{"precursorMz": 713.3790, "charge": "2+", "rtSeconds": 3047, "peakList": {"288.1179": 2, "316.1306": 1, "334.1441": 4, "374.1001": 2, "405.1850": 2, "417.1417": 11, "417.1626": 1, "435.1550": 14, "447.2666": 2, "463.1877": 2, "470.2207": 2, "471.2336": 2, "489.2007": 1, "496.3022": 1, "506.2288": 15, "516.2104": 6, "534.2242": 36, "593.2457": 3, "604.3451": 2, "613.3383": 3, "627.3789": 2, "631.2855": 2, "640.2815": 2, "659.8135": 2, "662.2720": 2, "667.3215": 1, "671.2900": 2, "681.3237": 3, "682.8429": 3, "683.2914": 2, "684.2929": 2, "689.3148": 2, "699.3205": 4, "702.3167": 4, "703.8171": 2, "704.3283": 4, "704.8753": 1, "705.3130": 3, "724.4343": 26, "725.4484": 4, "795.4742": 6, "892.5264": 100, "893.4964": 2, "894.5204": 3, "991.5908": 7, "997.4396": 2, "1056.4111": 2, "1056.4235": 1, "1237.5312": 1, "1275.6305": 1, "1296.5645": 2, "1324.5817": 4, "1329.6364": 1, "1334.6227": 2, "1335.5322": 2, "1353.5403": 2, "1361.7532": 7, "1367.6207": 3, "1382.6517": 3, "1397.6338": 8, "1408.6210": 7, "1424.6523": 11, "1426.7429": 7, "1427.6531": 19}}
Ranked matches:
- AESM[Oxidation]VPAPPQLAAK (very high)
Mass error: +7.1 ppm
Backbone bonds with an ion: 7 of 13
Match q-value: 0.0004
Observed mass: 1424.743 Da
Order not shown by the fragments: A1-E2, P9-K14
Peaks accounted for: b3 288.1179; int(SM[Oxidation]V-18) 316.1306; int(SM[Oxidation]V) 334.1441; b4-18 417.1417; b4 435.1550; int(ESM[Oxidation]V) 463.1877; y10^2+ 496.3022; a5 506.2288; b5-18 516.2104; b5 534.2242; int(PAPPQL) 604.3451; y12^2+ 613.3383; y6 627.3789; b6 631.2855; b7-18 684.2929; b7 702.3167; y7 724.4343; y8 795.4742; y9 892.5264; y10 991.5908

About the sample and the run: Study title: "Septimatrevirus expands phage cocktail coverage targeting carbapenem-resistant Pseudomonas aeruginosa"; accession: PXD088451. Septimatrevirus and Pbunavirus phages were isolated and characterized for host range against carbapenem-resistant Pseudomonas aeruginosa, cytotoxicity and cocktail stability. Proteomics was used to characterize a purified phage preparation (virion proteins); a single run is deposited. Proteins were digested with trypsin. Spectra were acquired on timsTOF HT.